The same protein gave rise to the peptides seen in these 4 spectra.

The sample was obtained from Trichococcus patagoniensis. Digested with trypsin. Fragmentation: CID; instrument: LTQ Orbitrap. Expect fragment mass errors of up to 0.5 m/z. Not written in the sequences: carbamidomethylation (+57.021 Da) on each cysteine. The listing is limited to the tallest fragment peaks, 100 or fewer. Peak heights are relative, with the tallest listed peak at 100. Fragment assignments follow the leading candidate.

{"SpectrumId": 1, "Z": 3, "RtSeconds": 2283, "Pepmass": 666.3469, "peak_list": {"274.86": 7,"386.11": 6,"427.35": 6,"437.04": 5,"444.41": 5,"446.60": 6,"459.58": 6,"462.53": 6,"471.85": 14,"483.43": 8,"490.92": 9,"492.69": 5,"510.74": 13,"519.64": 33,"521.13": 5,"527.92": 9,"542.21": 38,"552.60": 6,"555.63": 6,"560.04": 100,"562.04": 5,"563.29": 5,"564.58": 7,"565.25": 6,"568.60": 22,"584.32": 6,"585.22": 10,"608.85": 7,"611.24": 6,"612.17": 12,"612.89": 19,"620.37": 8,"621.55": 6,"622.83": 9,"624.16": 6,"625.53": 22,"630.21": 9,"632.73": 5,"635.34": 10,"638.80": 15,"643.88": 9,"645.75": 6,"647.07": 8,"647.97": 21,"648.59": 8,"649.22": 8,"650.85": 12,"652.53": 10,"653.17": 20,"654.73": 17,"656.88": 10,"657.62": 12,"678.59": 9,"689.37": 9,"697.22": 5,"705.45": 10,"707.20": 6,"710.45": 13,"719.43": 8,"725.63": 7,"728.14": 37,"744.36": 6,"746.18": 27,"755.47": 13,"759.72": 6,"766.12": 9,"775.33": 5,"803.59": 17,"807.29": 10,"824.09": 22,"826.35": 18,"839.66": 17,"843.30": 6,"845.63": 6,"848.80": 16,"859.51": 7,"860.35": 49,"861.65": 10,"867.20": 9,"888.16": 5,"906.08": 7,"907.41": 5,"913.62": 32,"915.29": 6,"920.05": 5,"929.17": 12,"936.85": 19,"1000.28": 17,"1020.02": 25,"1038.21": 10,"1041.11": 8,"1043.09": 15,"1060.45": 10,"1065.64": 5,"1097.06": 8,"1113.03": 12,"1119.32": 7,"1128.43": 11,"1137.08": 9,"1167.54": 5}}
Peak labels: 542.21 is y5 | 689.37 is y6 +F | 746.18 is y7 +G | 860.35 is y8 +N | 1060.45 is y10 +TV | 653.17 is b5 | 519.64 is b9 2+ | 654.73 is b12 2+ +VNG | 728.14 is b13 2+ +F | 843.30 is y8-NH3 | 510.74 is b9-H2O 2+ | 560.04 is b10-H2O 2+ | 645.75 is b12-H2O 2+
First choice: TM(ox)QYIGNITVNGFPGIQK
Conf.: 99%

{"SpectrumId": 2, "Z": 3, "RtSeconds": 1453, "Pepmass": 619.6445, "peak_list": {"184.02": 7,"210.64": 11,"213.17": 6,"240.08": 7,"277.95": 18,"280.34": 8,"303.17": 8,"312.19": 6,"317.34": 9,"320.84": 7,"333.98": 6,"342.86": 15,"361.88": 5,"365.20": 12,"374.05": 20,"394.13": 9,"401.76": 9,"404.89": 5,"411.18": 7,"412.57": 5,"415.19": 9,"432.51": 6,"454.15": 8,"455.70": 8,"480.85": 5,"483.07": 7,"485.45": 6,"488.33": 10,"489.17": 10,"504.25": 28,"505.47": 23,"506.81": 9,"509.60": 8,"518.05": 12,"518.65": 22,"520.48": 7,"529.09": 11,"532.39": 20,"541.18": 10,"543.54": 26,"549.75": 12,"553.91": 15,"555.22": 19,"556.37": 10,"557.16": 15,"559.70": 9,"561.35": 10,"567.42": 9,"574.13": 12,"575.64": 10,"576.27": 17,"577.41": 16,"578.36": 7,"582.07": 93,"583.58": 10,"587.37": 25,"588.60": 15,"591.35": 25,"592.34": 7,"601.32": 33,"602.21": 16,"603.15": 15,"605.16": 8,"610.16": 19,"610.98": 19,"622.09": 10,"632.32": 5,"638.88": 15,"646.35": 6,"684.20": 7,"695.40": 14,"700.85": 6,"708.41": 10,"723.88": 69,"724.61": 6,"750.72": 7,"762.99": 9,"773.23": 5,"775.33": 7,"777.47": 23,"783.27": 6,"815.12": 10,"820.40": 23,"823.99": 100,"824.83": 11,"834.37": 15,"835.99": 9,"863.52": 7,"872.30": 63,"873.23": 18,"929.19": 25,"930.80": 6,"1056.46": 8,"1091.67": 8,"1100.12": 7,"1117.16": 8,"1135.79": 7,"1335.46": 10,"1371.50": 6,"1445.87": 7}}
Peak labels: 555.22 is y5 | 684.20 is y6 +E | 342.86 is y6 2+ | 1056.46 is y9 +QED | 529.09 is y9 2+ | 695.40 is y12 2+ +VYA | 823.99 is y15 2+ +TVG | 549.75 is y15 3+ | 872.30 is y16 2+ +P | 582.07 is y16 3+ | 567.42 is b6 | 587.37 is b11 2+ | 863.52 is y16-H2O 2+ | 723.88 is y13 2+ or b14 2+
First choice: IPTVGVYAQEDEGSVHR
Conf.: 99%

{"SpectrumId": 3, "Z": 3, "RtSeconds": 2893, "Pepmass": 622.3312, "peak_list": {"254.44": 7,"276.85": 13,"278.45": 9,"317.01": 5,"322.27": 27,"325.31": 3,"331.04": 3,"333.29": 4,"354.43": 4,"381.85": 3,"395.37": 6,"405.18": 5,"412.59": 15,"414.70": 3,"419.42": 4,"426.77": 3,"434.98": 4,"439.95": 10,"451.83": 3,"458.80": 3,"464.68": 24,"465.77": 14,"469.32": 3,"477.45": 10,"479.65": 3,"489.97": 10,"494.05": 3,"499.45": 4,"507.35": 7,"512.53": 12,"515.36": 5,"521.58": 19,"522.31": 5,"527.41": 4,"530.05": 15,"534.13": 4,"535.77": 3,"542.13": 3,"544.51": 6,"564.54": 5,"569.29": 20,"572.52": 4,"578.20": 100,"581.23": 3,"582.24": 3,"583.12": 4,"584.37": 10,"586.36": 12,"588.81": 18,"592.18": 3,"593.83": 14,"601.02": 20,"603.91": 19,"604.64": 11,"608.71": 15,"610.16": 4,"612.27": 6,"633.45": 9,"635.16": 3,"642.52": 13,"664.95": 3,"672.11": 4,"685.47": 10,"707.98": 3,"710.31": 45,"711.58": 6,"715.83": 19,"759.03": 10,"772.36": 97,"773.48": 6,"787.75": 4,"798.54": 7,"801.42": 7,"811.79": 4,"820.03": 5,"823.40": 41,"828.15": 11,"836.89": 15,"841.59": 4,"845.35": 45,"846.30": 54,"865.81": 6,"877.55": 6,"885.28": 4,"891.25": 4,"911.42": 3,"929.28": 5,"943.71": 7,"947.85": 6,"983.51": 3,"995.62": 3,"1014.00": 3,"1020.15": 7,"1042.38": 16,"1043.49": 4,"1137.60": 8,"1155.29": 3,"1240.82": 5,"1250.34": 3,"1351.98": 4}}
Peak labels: 322.27 is y2 +FR | 710.31 is y5 +QM(ox)L | 823.40 is y6 +L | 798.54 is y13 2+ | 469.32 is b4 | 828.15 is b7 +M(ox)PD | 414.70 is b7 2+ | 929.28 is b8 +T | 1042.38 is b9 +L | 521.58 is b9 2+ | 578.20 is b10 2+ +L | 642.52 is b11 2+ +Q | 715.83 is b12 2+ +M(ox) | 772.36 is b13 2+ +L | 846.30 is b14 2+ +F | 569.29 is b10-H2O 2+ | 633.45 is b11-H2O 2+ | 836.89 is b14-H2O 2+ | 1043.49 is b9 13C
First choice: LRAQM(ox)PDTLLQM(ox)LFR
Conf.: 99%

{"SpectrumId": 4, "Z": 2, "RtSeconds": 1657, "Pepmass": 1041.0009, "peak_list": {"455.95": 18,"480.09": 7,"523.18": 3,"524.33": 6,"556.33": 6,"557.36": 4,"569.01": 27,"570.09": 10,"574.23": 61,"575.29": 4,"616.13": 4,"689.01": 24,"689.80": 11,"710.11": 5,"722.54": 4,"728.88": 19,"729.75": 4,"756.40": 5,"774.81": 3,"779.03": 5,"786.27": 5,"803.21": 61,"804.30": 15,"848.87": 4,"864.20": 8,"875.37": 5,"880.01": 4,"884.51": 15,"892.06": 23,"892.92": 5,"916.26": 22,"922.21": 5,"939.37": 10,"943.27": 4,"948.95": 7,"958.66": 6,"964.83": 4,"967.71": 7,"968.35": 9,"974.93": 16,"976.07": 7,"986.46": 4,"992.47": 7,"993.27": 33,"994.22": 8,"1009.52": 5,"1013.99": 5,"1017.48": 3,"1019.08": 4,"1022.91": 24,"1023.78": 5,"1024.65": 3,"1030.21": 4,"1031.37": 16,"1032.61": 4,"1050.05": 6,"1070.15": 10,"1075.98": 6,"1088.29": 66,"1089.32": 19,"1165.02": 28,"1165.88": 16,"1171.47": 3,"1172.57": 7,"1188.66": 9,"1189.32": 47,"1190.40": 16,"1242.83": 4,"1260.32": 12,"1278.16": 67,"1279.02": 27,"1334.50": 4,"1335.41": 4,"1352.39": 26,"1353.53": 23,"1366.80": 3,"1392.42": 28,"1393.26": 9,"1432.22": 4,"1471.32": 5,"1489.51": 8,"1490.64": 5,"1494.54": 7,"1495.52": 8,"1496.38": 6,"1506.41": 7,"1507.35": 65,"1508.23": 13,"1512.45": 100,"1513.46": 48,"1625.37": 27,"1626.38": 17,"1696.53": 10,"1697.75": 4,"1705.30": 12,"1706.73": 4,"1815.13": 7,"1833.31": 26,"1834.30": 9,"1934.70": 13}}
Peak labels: 574.23 is y5 | 689.01 is y6 +D | 803.21 is y7 +N | 916.26 is y8 +I | 1031.37 is y9 +D | 1088.29 is y10 +G | 1189.32 is y11 +T | 1352.39 is y12 +Y | 1512.45 is y13 +C | 1625.37 is y14 +I | 1696.53 is y15 +A | 848.87 is y15 2+ | 884.51 is y16 2+ +A | 455.95 is b5 | 569.01 is b6 +I | 728.88 is b7 +C | 892.06 is b8 +Y | 993.27 is b9 +T | 1050.05 is b10 +G | 1278.16 is b12 +DI | 1392.42 is b13 +N | 1507.35 is b14 +D | 1705.30 is b16 +PT | 1934.70 is b18 +QT | 1171.47 is y11-H2O | 1334.50 is y12-H2O | 1494.54 is y13-H2O | 1260.32 is b12-H2O | 1489.51 is b14-H2O | 864.20 is a8 | 570.09 is b6 13C | 575.29 is y5 13C | 729.75 is b7 13C | 804.30 is y7 13C | 892.92 is b8 13C | 994.22 is b9 13C | 1089.32 is y10 13C | 1190.40 is y11 13C | 1279.02 is b12 13C | 1353.53 is y12 13C | 1393.26 is b13 13C | 1490.64 is b14-H2O 13C | 1508.23 is b14 13C | 1513.46 is y13 13C | 1626.38 is y14 13C
First choice: IAEAAICYTGDINDPTQTK
Conf.: 99%

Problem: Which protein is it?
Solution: Pyruvate carboxylase (C8U37_10548, A0A2T5IMW3).

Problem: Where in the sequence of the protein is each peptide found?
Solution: IPTVGVYAQEDEGSVHR (25-41), TMQYIGNITVNGFPGIQK (465-482), LRAQMPDTLLQMLFR (596-610), IAEAAICYTGDINDPTQTK (665-683).

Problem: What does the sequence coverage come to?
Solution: 69 out of 1143 residues (6%).